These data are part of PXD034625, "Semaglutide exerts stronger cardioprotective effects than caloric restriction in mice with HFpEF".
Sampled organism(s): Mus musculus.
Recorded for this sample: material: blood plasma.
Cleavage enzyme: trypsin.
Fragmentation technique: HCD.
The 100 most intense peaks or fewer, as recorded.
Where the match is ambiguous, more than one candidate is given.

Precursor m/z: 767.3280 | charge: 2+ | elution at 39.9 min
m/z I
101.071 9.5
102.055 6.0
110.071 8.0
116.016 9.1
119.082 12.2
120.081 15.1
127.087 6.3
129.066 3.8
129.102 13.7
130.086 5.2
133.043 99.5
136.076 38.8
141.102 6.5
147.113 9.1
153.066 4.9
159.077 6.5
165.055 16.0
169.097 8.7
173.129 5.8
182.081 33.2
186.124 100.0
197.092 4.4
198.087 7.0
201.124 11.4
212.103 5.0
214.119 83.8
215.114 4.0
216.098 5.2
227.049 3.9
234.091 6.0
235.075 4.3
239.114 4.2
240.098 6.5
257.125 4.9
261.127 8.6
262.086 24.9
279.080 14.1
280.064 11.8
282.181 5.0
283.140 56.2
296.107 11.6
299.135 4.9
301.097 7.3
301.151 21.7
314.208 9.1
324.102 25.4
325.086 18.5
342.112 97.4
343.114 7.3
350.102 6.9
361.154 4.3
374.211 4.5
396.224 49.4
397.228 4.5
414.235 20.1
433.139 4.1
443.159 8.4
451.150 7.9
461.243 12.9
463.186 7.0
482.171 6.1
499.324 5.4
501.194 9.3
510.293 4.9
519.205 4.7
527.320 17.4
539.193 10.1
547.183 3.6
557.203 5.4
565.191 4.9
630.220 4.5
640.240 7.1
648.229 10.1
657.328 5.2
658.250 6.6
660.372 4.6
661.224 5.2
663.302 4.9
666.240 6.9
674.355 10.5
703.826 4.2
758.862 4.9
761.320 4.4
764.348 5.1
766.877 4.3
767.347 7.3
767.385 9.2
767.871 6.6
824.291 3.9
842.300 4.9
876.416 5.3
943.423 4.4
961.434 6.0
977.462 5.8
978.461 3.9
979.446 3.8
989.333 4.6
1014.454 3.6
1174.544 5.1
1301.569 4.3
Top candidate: NVSLIM(+15.99)SDTGGTC(+57.02)Y
Assignment confidence: high, 99%
Modifications: oxidation on M6 and carbamidomethylation on C13 | Chemical formula: C62H100N16O25S2 | Backbone bonds with an ion: 10 of 13 | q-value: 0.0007 | Protein: Immunoglobulin heavy constant mu (Ighm, P01872) | Location: 441-454
Peak assignments: 133.043: immonium C(cam), 136.076: immonium Y, 159.077: TG internal, 173.129: SL-CO internal, 182.081: y1, 186.124: a2, 197.092: b2-NH3, 198.087: TGG-H2O internal, 201.124: SL internal, 214.119: b2, 216.098: TGG internal, 234.091: TC(+57.02)-CO internal, 235.075: M(+15.99)S internal, 261.127: IM(+15.99) internal, 262.086: TC(+57.02) internal, 283.140: b3-H2O, 301.151: b3, 314.208: SLI internal, 324.102: y2-H2O, 342.112: y2, 343.114: y2 isotope, 350.102: M(+15.99)SD internal, 374.211: LIM(+15.99) internal, 396.224: b4-H2O, 397.228: b4-H2O isotope, 414.235: b4, 443.159: y3, 451.150: M(+15.99)SDT internal, 461.243: SLIM(+15.99) internal, 463.186: IM(+15.99)SD internal, 482.171: y4-H2O, 499.324: a5, 510.293: b5-NH3, 527.320: b5, 539.193: y5-H2O, 557.203: y5, 640.240: y6-H2O, 657.328: b6-NH3, 658.250: y6, 674.355: b6, 842.300: y8-H2O, 876.416: b8, 977.462: b9, 978.461: b9 isotope, 989.333: y9-H2O, 1174.544: b12-H2O